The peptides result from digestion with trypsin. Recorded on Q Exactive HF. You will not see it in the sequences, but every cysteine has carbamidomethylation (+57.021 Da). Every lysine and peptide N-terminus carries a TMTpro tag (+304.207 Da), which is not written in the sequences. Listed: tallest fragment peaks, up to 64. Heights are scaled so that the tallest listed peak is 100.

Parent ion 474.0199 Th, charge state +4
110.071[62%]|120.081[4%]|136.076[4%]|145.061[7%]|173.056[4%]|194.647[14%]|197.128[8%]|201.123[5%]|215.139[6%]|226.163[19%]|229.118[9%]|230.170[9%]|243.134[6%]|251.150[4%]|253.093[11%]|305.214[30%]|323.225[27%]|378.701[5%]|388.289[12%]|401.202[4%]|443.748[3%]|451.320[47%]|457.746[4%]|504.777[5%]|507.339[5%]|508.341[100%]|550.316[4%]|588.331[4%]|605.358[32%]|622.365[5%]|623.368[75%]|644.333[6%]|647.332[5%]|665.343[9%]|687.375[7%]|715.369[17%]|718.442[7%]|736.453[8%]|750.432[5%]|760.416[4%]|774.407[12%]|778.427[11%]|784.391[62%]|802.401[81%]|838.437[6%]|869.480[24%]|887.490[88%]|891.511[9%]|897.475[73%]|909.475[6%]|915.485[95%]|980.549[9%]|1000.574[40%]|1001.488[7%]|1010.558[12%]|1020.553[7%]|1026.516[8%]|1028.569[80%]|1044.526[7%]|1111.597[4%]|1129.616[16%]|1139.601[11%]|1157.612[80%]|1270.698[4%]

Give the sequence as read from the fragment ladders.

Neutral precursor mass: 1892.050 Da, from m/z 474.0199 at charge 4+.

y series, read from the C-terminus, starting from water plus a proton (19.018):
y1 451.320: +432.302 = K(+304.21)
y2 508.341: +57.021 = G
y3 623.368: +115.027 = D
y4 736.453: +113.085 = L/I
From: last y ion; to: whole peptide (MH+); difference: 1156.60 = a stretch that the mass alone does not identify

b series | from N-terminus | start H+ (1.007):
b(n) 644.333: +643.326 = a stretch that the mass alone does not identify
b(n) 715.369: +71.036 = A
b(n) 802.401: +87.032 = S
b(n) 915.485: +113.084 = L/I
b(n) 1028.569: +113.084 = L/I
b(n) 1157.612: +129.043 = E
b(n) 1270.698: +113.086 = L/I
Going from the last b ion to the whole peptide (MH+ minus water): 604.35 = a stretch that the mass alone does not identify

Result: [gap 643.326]ASLLELDGK, incomplete where a mass is shown. Mass does not tell L from I, so L stands for either.

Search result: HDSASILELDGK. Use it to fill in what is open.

(tmtpro)-HDS accounts for the 643.326 gap (calc. 643.325).
Total: 1892.050 Da calculated, 1892.050 Da from the precursor.

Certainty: 0.99
Annotation: [(110.071, "immonium H"), (145.061, "DG-CO internal"), (173.056, "DG internal"), (201.123, "SI internal"), (215.139, "LE-CO internal"), (226.163, "y1^2+"), (229.118, "LD internal"), (243.134, "LE internal"), (305.214, "whole tag"), (451.320, "y1"), (508.341, "y2"), (605.358, "y3-H2O"), (623.368, "y3"), (644.333, "b3"), (687.375, "a4"), (715.369, "b4"), (718.442, "y4-H2O"), (736.453, "y4"), (774.407, "a5"), (784.391, "b5-H2O"), (802.401, "b5"), (887.490, "a6"), (897.475, "b6-H2O"), (915.485, "b6"), (1000.574, "a7"), (1010.558, "b7-H2O"), (1028.569, "b7"), (1129.616, "a8"), (1139.601, "b8-H2O"), (1157.612, "b8"), (1270.698, "b9")]